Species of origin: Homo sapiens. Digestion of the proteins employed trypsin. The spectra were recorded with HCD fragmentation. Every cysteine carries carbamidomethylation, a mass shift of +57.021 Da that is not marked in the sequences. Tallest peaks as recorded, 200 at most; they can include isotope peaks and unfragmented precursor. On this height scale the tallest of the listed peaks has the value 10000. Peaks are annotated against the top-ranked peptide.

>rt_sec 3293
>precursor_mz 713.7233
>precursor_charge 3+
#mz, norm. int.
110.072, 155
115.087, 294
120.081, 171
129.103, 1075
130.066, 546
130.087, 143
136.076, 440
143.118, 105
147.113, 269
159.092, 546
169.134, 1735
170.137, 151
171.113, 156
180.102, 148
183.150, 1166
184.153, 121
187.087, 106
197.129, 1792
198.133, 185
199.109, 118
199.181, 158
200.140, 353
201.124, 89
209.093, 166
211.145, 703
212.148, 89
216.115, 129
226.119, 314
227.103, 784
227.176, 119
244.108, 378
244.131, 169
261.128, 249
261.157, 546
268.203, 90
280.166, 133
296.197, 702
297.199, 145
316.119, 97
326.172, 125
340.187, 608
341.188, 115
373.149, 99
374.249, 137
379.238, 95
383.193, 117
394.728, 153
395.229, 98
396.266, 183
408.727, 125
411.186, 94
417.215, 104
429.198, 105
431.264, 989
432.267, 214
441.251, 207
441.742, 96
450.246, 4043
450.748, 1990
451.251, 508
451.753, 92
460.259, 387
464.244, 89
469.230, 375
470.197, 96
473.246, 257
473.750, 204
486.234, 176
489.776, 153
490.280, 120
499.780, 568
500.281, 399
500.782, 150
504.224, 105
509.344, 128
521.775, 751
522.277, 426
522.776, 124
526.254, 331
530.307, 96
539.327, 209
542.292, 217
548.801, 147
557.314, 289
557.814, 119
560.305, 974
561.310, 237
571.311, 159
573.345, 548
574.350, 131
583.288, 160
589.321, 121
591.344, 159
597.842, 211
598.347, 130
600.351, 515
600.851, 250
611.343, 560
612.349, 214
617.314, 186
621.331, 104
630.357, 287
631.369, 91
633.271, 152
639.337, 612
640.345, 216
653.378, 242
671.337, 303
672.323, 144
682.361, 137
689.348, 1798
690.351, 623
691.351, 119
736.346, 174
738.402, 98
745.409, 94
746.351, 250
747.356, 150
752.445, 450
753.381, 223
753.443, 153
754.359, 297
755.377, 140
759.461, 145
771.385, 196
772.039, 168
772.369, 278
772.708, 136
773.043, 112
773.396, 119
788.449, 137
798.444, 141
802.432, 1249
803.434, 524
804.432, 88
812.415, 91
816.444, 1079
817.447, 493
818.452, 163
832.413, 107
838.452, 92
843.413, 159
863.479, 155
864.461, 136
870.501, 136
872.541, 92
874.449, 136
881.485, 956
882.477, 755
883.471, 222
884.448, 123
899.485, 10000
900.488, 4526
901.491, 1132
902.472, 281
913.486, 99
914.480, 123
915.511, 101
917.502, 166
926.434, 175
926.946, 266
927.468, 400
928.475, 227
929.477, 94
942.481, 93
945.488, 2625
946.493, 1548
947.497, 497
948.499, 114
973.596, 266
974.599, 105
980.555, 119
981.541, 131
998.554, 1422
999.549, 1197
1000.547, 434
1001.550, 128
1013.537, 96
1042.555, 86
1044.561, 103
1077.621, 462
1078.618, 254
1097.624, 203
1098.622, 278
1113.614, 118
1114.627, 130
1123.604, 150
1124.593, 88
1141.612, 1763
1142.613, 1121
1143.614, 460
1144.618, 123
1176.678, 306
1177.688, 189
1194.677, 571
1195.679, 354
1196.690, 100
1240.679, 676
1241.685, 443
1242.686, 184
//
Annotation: {"147.11": "y1 +K", "261.16": "y2 +N", "431.26": "y4 +GL", "560.31": "y5 +E", "689.35": "y6 +E", "802.43": "y7 +L", "899.49": "y8 +P", "450.25": "y8 2+", "998.55": "y9 +V", "499.78": "y9 2+", "1097.62": "y10 +V", "1194.68": "y11 +P", "597.84": "y11 2+", "200.14": "b2 +AK", "460.26": "b4 +LM(ox)", "573.35": "b5 +L", "816.44": "b7 +GW", "408.73": "b7 2+", "945.49": "b8 +E", "473.25": "b8 2+", "521.78": "b9 2+ +P", "1141.61": "b10 +V", "571.31": "b10 2+", "1240.68": "b11 +V", "129.10": "y1-H2O", "130.09": "y1-NH3", "244.13": "y2-NH3", "542.29": "y5-H2O", "671.34": "y6-H2O", "672.32": "y6-NH3", "296.20": "b3-NH3", "509.34": "b5-CH4SO", "752.45": "b7-CH4SO", "881.49": "b8-CH4SO", "464.24": "b8-H2O 2+", "1123.60": "b10-H2O", "1124.59": "b10-NH3", "1176.68": "b11-CH4SO", "432.27": "a4", "788.45": "a7", "1113.61": "a10", "143.12": "int. LG-CO", "169.13": "int. PV-CO", "171.11": "int. LG", "183.15": "int. PL-CO", "197.13": "int. PV", "199.11": "int. EP-CO", "209.09": "int. EP-H2O", "211.15": "int. PL", "216.12": "int. GW-CO", "227.10": "int. EP", "244.11": "int. GW", "261.13": "int. LM(ox)", "326.17": "int. EPV", "340.19": "int. PLE", "373.15": "int. GWE", "429.20": "int. LEEG", "469.23": "int. PLEE", "486.23": "int. LGWE", "526.25": "int. PLEEG", "639.34": "int. PLEEGL", "159.09": "W immonium", "170.14": "int. PV-CO iso1", "184.15": "int. PL-CO iso1", "198.13": "int. PV iso1", "212.15": "int. PL iso1", "297.20": "b3-NH3 iso1", "341.19": "int. PLE iso1", "450.75": "y8 2+ iso1", "451.25": "y8 2+ iso2", "451.75": "y8 2+ iso3", "473.75": "b8 2+ iso1", "500.28": "y9 2+ iso1", "500.78": "y9 2+ iso2", "522.28": "b9 2+ iso1", "522.78": "b9 2+ iso2", "561.31": "y5 iso1", "574.35": "b5 iso1", "598.35": "y11 2+ iso1", "640.35": "int. PLEEGL iso1", "690.35": "y6 iso1", "691.35": "y6 iso2", "753.44": "b7-CH4SO iso1", "803.43": "y7 iso1", "804.43": "y7 iso2", "817.45": "b7 iso1", "818.45": "b7 iso2", "900.49": "y8 iso1", "901.49": "y8 iso2", "946.49": "b8 iso1", "947.50": "b8 iso2", "948.50": "b8 iso3", "999.55": "y9 iso1", "1000.55": "y9 iso2", "1001.55": "y9 iso3", "1114.63": "a10 iso1", "1142.61": "b10 iso1", "1143.61": "b10 iso2", "1144.62": "b10 iso3", "1177.69": "b11-CH4SO iso1", "1195.68": "y11 iso1", "1196.69": "y11 iso2", "1241.69": "b11 iso1", "1242.69": "b11 iso2"}
Best match: AKLM(ox)LGWEPVVPLEEGLNK
Confidence in the match: high
Calculated mass: 2138.1446 Da; Mass error: +1.6 ppm; Protein: UDP-glucuronic acid decarboxylase 1 (UXS1, Q8NBZ7); Position in protein: 368-386; Order not shown by the fragments: A1-K2, L3-M4, G6-W7, G16-L17